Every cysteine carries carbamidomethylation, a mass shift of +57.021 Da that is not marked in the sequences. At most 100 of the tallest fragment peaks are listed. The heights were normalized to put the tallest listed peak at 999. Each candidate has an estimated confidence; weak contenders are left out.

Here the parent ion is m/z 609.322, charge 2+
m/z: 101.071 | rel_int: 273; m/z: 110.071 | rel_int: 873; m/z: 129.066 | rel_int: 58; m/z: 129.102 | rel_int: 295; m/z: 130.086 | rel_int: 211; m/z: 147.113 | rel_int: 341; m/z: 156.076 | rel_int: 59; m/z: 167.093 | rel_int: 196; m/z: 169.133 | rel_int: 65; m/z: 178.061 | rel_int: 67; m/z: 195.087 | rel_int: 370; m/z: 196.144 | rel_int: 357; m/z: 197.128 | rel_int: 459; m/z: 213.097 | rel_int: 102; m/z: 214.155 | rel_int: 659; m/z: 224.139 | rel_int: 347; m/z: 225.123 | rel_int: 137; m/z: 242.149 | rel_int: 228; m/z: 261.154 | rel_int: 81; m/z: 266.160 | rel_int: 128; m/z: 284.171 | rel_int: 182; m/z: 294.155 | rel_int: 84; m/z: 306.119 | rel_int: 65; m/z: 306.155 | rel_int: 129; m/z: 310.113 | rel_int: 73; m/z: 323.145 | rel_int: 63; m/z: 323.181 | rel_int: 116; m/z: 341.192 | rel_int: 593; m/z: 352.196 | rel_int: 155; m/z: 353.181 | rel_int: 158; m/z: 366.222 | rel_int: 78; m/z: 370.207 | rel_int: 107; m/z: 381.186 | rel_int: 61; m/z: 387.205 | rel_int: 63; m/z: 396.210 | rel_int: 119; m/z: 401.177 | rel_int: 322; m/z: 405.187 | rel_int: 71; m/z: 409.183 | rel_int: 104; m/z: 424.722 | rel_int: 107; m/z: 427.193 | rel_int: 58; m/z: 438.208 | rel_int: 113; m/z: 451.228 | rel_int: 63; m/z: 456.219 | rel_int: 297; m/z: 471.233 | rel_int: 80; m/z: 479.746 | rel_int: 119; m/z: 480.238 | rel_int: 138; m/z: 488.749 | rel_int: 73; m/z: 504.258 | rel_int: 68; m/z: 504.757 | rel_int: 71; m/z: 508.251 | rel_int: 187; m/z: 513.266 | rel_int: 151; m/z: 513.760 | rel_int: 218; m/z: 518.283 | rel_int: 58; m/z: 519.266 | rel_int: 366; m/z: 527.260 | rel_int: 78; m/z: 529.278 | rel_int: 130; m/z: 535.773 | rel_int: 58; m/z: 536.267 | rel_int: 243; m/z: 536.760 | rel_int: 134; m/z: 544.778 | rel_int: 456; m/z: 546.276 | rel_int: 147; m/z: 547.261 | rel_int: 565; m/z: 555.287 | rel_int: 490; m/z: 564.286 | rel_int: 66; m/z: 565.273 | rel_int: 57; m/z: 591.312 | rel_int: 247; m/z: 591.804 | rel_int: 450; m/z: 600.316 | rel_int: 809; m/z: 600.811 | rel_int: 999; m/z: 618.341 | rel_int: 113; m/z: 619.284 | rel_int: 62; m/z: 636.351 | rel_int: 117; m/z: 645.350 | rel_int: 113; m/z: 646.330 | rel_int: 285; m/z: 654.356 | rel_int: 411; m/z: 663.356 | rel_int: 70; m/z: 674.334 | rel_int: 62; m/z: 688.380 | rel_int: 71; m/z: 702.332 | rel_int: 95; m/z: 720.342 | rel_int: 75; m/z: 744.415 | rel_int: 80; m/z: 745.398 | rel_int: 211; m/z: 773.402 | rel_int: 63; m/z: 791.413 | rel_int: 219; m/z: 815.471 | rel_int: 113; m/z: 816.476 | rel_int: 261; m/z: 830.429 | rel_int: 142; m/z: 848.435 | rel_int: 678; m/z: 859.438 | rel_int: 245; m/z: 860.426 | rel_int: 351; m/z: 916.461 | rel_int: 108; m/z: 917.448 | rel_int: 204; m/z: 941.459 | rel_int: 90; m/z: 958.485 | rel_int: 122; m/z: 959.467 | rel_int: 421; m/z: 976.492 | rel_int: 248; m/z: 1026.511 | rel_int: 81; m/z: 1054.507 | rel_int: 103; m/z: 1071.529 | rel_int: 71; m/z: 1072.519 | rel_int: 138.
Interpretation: QLQGHVVDGHK [firm, 99%]
Molecular formula: C52H84N18O16
Monoisotopic mass: 1216.6313 Da
Protein: Probable RNA-binding protein 19 (RBM19, Q9Y4C8)
Protein's organism: Homo sapiens
Measured neutral mass: 1216.629 Da
Marked peaks:
- 101.071: a_1
- 110.071: H immonium
- 129.102: y_1-H2O
- 130.086: y_1-NH3
- 147.113: y_1
- 167.093: int(GH-CO)
- 195.087: int(GH)
- 214.155: a_2
- 224.139: b_2-H2O
- 225.123: b_2-NH3
- 242.149: b_2
- 266.160: y_2-H2O
- 284.171: y_2
- 294.155: int(GHV)
- 310.113: int(DGH)
- 323.145: int(QGH)
- 323.181: y_3-H2O
- 341.192: y_3
- 352.196: b_3-H2O
- 353.181: b_3-NH3
- 370.207: b_3
- 387.205: y_7-H2O++
- 396.210: y_7++
- 409.183: int(VDGH)
- 424.722: y_8++
- 438.208: y_4-H2O
- 451.228: int(HVVD)
- 456.219: y_4
- 479.746: y_9-H2O++
- 480.238: y_9-NH3++
- 488.749: y_9++
- 527.260: b_10-H2O++
- 536.267: b_10++
- 546.276: b_5-H2O
- 547.261: b_5-NH3
- 555.287: y_5
- 564.286: b_5
- 600.316: p-H2O++
- 600.811: p-NH3++
- 636.351: y_6-H2O
- 645.350: b_6-H2O
- 646.330: b_6-NH3
- 654.356: y_6
- 663.356: b_6
- 744.415: b_7-H2O
- 745.398: b_7-NH3
- 773.402: y_7-H2O
- 791.413: y_7
- 830.429: y_8-H2O
- 848.435: y_8
- 859.438: b_8-H2O
- 860.426: b_8-NH3
- 916.461: b_9-H2O
- 917.448: b_9-NH3
- 958.485: y_9-H2O
- 959.467: y_9-NH3
- 976.492: y_9
- 1054.507: b_10-NH3
- 1071.529: b_10

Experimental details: Material from Homo sapiens was analysed. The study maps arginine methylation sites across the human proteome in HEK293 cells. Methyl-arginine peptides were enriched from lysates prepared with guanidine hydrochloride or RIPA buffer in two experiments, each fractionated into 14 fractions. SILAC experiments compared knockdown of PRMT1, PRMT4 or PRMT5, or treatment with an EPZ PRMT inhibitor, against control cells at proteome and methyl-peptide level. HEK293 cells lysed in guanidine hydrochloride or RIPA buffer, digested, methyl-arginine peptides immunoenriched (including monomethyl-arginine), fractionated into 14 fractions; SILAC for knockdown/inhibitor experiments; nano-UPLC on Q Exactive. Sample details: strain: HEK293; material: cells; extract: total proteome; method: SILAC labelling; fraction: 01. Peptides were produced with trypsin as the protease. The fragmentation method was HCD.